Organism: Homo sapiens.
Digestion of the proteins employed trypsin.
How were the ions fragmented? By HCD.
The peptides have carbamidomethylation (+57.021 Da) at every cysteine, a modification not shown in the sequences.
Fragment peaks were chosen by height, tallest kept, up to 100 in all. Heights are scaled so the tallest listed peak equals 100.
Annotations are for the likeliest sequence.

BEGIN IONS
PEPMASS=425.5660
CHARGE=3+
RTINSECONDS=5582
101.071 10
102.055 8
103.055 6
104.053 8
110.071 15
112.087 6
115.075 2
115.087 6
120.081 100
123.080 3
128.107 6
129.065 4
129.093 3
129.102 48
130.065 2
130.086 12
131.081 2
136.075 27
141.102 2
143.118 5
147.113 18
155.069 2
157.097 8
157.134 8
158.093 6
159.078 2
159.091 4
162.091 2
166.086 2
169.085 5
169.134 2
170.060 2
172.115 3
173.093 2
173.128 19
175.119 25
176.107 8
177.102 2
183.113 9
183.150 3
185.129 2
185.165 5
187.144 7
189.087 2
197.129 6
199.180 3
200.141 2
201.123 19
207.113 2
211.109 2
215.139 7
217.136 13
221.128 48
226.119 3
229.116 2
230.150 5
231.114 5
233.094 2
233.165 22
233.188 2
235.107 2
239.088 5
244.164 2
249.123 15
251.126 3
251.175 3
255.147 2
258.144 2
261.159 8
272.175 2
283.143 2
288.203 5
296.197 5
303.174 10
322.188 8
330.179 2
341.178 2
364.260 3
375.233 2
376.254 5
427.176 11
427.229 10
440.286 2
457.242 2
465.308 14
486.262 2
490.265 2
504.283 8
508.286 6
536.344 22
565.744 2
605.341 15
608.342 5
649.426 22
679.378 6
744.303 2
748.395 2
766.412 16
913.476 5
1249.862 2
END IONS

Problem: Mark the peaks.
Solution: [(147.113, "y1 +K"), (376.254, "y3 +TK"), (608.342, "y5 +TM"), (679.378, "y6 +A"), (766.412, "y7 +S"), (913.476, "y8 +F"), (457.242, "y8++"), (249.123, "b2 +TF"), (129.102, "y1-H2O"), (130.086, "y1-NH3"), (490.265, "y4-NH3"), (748.395, "y7-H2O"), (231.114, "b2-H2O"), (221.128, "a2"), (104.053, "imm. M"), (120.081, "imm. F")]

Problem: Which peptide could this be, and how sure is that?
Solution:
* TFLFSATMTKK	0.99